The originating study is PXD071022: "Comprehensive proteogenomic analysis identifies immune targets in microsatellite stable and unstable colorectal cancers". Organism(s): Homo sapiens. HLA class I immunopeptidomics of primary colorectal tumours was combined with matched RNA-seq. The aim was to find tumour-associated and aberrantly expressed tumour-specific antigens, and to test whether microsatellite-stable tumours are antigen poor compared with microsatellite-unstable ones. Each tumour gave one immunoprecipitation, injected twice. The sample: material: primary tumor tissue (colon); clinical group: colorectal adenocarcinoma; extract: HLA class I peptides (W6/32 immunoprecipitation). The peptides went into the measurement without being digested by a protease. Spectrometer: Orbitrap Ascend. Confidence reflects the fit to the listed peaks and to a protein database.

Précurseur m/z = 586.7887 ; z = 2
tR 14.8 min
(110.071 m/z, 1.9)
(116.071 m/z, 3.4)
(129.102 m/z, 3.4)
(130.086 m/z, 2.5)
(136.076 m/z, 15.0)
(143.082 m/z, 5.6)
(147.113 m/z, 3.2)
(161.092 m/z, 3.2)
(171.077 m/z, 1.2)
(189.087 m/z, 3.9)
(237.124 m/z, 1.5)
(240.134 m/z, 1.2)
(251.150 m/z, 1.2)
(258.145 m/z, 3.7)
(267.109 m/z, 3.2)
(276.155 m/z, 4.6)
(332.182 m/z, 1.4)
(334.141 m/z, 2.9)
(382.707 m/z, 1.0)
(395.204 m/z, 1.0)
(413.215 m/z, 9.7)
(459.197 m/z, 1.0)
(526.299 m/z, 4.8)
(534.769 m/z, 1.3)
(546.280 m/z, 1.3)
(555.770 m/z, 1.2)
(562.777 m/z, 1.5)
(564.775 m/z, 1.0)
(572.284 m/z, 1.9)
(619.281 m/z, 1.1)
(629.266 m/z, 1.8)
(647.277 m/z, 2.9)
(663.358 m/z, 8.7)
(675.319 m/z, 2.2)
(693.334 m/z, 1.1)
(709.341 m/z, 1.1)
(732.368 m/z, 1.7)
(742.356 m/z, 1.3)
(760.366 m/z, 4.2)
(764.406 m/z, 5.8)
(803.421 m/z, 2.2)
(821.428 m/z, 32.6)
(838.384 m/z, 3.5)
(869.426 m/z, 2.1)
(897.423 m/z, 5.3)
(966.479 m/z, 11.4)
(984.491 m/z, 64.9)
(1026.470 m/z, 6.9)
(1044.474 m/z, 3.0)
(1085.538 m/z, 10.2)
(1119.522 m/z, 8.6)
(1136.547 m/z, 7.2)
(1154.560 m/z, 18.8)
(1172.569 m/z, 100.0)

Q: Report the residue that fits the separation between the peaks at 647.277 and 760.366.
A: The step is 113.089; leucine or isoleucine (L/I) has residue mass 113.084 and matches it.

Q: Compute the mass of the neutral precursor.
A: Neutral mass: 1171.563 Da; formula: (m/z − 1.00728) × 2.

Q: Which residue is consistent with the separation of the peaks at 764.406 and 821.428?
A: Observed 57.022, residue mass 57.021, matched to glycine (G).

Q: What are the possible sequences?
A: STYGTHIHEK (prob. 99%)

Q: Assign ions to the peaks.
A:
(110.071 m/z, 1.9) [immonium H]
(116.071 m/z, 3.4) [n/a]
(129.102 m/z, 3.4) [y1-18]
(130.086 m/z, 2.5) [y1-17]
(136.076 m/z, 15.0) [immonium Y]
(143.082 m/z, 5.6) [n/a]
(147.113 m/z, 3.2) [y1]
(161.092 m/z, 3.2) [a2]
(171.077 m/z, 1.2) [b2-18]
(189.087 m/z, 3.9) [b2]
(237.124 m/z, 1.5) [n/a]
(240.134 m/z, 1.2) [n/a]
(251.150 m/z, 1.2) [internal-HI]
(258.145 m/z, 3.7) [y2-18]
(267.109 m/z, 3.2) [internal-HE]
(276.155 m/z, 4.6) [y2]
(332.182 m/z, 1.4) [y5^2]
(334.141 m/z, 2.9) [b3-18]
(382.707 m/z, 1.0) [y6^2]
(395.204 m/z, 1.0) [y3-18]
(413.215 m/z, 9.7) [y3]
(459.197 m/z, 1.0) [internal-YGTH]
(526.299 m/z, 4.8) [y4]
(534.769 m/z, 1.3) [n/a]
(546.280 m/z, 1.3) [n/a]
(555.770 m/z, 1.2) [n/a]
(562.777 m/z, 1.5) [n/a]
(564.775 m/z, 1.0) [n/a]
(572.284 m/z, 1.9) [n/a]
(619.281 m/z, 1.1) [a6]
(629.266 m/z, 1.8) [b6-18]
(647.277 m/z, 2.9) [b6]
(663.358 m/z, 8.7) [y5]
(675.319 m/z, 2.2) [n/a]
(693.334 m/z, 1.1) [n/a]
(709.341 m/z, 1.1) [n/a]
(732.368 m/z, 1.7) [a7]
(742.356 m/z, 1.3) [b7-18]
(760.366 m/z, 4.2) [b7]
(764.406 m/z, 5.8) [y6]
(803.421 m/z, 2.2) [y7-18]
(821.428 m/z, 32.6) [y7]
(838.384 m/z, 3.5) [n/a]
(869.426 m/z, 2.1) [a8]
(897.423 m/z, 5.3) [b8]
(966.479 m/z, 11.4) [y8-18]
(984.491 m/z, 64.9) [y8]
(1026.470 m/z, 6.9) [b9]
(1044.474 m/z, 3.0) [n/a]
(1085.538 m/z, 10.2) [y9]
(1119.522 m/z, 8.6) [n/a]
(1136.547 m/z, 7.2) [n/a]
(1154.560 m/z, 18.8) [n/a]
(1172.569 m/z, 100.0) [prec]

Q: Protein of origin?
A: Cleavage and polyadenylation specificity factor subunit 3 (CPSF3, Q9UKF6), residues 205 to 214.

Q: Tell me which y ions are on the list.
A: y1, y2, y3, y4, y5, y6, y7, y8 and y9.

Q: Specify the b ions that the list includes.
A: b2, b6, b7, b8 and b9.

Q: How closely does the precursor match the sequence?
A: Using the theoretical m/z of 586.7884, one obtains an error of +0.6 ppm.